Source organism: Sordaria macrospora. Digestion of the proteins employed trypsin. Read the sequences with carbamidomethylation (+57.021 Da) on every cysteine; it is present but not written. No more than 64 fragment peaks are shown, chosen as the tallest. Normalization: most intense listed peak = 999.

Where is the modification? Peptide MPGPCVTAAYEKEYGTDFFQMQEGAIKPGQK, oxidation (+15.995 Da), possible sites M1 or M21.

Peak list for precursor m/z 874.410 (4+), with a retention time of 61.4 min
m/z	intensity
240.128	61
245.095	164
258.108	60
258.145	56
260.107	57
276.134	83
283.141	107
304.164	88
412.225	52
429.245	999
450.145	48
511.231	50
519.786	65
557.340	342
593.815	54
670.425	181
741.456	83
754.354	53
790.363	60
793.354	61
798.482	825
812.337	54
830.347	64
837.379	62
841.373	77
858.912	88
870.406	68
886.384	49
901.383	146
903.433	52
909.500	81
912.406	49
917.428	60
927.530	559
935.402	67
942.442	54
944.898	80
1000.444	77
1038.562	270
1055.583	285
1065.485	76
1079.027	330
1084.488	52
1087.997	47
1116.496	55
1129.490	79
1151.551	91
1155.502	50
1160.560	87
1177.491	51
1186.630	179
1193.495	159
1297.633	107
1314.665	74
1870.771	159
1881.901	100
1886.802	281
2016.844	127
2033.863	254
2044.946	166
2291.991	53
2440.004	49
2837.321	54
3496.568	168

Site assignment: M1 (M[Oxidation]PGPCVTAAYEKEYGTDFFQMQEGAIKPGQK). y11 at 1186.630, b17 at 1886.802 and b18 at 2033.863 can be explained by M1 but not by M21.

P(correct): 99%
Annotation: 429.25 y4, 798.48 y8, 927.53 y9, 557.34 y5, 1055.58 y10, 1886.80 b17, 1038.56 y10-NH3, 2033.86 b18, 670.43 y6, 1186.63 y11, 2044.95 y18, 245.10 b2, 1193.50 b11, 901.38 b9, 2016.84 b18-NH3, 1297.63 y22^2+, 283.14 internal PGQ, 1881.90 y17, 1151.55 y20^2+, 276.13 internal FQ, 741.46 y7, 909.50 y9-H2O, 1129.49 b11-CH4SO, 1314.67 y12, 935.40 b17-NH3^2+, 519.79 y10-NH3^2+, 830.35 b8, 258.11 internal QE, 260.11 internal CV, 258.15 y2-NH3, 2837.32 y25, 593.82 y11^2+, 812.34 b8-H2O, 2291.99 b20-NH3, 412.23 y4-NH3, 511.23 internal PGPCV, 2440.00 b21, 886.38 b16^2+